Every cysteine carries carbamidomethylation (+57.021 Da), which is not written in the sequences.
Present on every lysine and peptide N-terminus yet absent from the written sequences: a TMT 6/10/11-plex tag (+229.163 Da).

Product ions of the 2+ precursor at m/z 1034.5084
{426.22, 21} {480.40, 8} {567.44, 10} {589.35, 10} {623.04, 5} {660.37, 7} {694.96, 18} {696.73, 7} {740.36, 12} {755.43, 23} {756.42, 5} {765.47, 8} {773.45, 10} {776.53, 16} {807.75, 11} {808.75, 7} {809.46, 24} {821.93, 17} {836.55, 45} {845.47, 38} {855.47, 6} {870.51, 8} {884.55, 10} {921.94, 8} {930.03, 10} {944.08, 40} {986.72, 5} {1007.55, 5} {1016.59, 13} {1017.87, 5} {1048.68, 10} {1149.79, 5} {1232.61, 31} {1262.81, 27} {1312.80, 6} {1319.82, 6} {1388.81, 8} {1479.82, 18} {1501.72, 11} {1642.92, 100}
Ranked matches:
#1 HISPTAPDTLGCYPFY | 99%
Modifications: only the fixed ones; Molecular formula: C93[13C]4H139N20[15N]O27S; Theoretical neutral mass: 2066.9975 Da; Share of listed intensity explained: 63%; Precursor neutral mass: 2067.002 Da; Cleavage: one end was not made by the enzyme; Order not fixed by the main ion series: H1-I2, P4-T5, P7-D8
Assigned peaks: 426.22 = y3; 480.40 = b2; 567.44 = b3; 589.35 = y4; 623.04 = b10-H2O^2+; 660.37 = b11^2+; 740.36 = b12^2+; 765.47 = b5; 821.93 = b13^2+; 836.55 = b6; 870.51 = b14^2+; 944.08 = b15^2+; 1048.68 = b8; 1149.79 = b9; 1232.61 = y10; 1262.81 = b10; 1319.82 = b11; 1479.82 = b12; 1501.72 = y13; 1642.92 = b13

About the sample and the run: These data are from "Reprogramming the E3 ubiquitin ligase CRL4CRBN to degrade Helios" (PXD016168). Organism of origin: Homo sapiens. Conditions of this sample: run type: fraction series; strain: Jurkat; material: cells; health: T-cell acute lymphoblastic leukemia cell line; time: 4 hours; tmt channels: vehicle (DMSO) x3, ALV1 1 µM, ALV2 1 µM; fraction: 13. Proteolysis was carried out with trypsin. Instrument = Orbitrap Fusion Lumos; fragmentation = CID. Fragment m/z values are accurate only to about 0.5.